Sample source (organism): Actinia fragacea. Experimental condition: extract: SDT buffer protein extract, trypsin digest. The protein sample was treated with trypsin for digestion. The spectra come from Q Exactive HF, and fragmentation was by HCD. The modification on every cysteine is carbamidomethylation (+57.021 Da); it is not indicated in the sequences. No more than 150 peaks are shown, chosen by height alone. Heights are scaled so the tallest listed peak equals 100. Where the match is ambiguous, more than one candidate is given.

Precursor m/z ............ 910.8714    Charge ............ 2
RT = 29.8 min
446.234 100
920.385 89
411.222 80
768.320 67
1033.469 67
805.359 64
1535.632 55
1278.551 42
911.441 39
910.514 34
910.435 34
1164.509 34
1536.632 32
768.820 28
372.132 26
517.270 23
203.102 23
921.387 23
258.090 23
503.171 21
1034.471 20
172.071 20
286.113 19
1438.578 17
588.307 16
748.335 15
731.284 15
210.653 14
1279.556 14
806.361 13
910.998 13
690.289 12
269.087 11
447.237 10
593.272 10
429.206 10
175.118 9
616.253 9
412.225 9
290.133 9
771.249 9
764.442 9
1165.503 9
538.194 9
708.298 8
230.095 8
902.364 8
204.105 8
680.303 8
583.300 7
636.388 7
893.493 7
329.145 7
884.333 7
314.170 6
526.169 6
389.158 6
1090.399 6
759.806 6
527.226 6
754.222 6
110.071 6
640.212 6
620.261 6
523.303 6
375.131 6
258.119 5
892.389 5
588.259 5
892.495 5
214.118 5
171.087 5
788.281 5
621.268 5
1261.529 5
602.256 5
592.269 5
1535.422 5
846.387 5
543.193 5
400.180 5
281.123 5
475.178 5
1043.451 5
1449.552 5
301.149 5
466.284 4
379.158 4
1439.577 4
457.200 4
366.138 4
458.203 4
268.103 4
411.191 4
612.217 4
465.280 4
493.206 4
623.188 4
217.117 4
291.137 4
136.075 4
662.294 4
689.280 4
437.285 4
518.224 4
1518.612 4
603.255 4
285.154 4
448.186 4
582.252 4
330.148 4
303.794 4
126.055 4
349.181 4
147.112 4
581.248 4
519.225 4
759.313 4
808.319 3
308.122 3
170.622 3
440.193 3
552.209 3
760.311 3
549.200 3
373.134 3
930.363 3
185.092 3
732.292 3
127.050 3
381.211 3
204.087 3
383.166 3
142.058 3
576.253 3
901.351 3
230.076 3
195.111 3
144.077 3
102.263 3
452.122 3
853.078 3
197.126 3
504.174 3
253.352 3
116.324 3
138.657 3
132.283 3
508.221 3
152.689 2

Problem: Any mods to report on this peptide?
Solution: Negative.

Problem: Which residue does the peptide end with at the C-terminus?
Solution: Arginine [R].

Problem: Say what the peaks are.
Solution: 144.077 = a(2), 172.071 = b(2), 175.118 = y(1), 185.092 = int(PS), 230.095 = int(PC-28), 258.090 = int(PC), 258.119 = a(3), 268.103 = b(3)-18, 269.087 = b(3)-17, 286.113 = b(3), 349.181 = y(3), 366.138 = b(4)-17, 372.132 = int(NPC), 373.134 = int(NPC) 13C, 383.166 = b(4), 429.206 = y(4)-17, 446.234 = y(4), 447.237 = y(4) 13C, 503.171 = int(PCNM), 504.174 = int(PCNM) 13C, 517.270 = y(5), 526.169 = b(5)-17, 543.193 = b(5), 588.307 = y(6), 616.253 = int(PCNMI), 640.212 = b(6)-17, 731.284 = int(PCNMID), 732.292 = int(PCNMID) 13C, 748.335 = y(7), 759.313 = y(14)-18^2, 759.806 = y(14)-17^2, 760.311 = y(14)-17^2 13C, 768.320 = y(14)^2, 768.820 = y(14)^2 13C, 771.249 = b(7)-17, 788.281 = b(7), 805.359 = y(8), 806.361 = y(8) 13C, 884.333 = b(8)-17, 902.364 = p-17^2, 920.385 = y(9), 921.387 = y(9) 13C, 1033.469 = y(10), 1034.471 = y(10) 13C, 1164.509 = y(11), 1165.503 = y(11) 13C, 1261.529 = y(12)-17, 1278.551 = y(12), 1279.556 = y(12) 13C, 1438.578 = y(13), 1439.577 = y(13) 13C, 1518.612 = y(14)-17, 1535.632 = y(14), 1536.632 = y(14) 13C

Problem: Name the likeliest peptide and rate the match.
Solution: NGNPCNMIDGCAAPSSR
Estimated probability: 99%
Next best: none found